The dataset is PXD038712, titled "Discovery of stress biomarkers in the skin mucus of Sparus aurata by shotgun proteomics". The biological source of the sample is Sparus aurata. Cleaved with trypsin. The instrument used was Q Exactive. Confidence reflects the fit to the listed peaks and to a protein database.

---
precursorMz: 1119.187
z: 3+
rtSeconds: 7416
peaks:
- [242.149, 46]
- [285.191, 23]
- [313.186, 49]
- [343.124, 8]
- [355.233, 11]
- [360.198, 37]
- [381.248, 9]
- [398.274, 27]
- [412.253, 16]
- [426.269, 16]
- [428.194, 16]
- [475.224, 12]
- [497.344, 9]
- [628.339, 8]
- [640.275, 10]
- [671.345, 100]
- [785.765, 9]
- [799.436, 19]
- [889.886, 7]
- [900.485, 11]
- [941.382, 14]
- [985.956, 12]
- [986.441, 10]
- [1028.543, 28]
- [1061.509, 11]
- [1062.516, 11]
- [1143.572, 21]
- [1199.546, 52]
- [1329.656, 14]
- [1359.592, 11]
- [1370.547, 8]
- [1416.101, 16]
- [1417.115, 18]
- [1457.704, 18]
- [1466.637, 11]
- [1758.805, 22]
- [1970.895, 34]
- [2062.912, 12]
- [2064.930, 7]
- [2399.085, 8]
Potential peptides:
- ALGALVDSC[Carbamidomethyl]APGLC[Carbamidomethyl]PDWDQWDQTKPVDNAR	very strong, 99%
Molecular formula: C144H219N41O48S2
Monoisotopic mass: 3354.5398 Da
Matched intensity: 76%
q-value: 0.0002
Source protein: Filamin A (flna, A0A671TIY6)
Observed mass: 3354.539 Da
Order not fixed by the main ion series: A1-G3, D7-A10, P11-C14, P15-D16, W17-D18, P25-V26, N28-R30
Peak labels:
242.149 b3
285.191 a4
313.186 b4
355.233 internal LGAL
360.198 y3
398.274 a5
426.269 b5
428.194 internal PGLC[Carbamidomethyl]
475.224 y4
640.275 internal PGLC[Carbamidomethyl]PD
671.345 y6
799.436 y7
900.485 y8
985.956 y16²⁺
1028.543 y9
1143.572 y10
1199.546 y20²⁺
1329.656 y11
1416.101 y24²⁺
1457.704 y12
1758.805 y14
1970.895 y16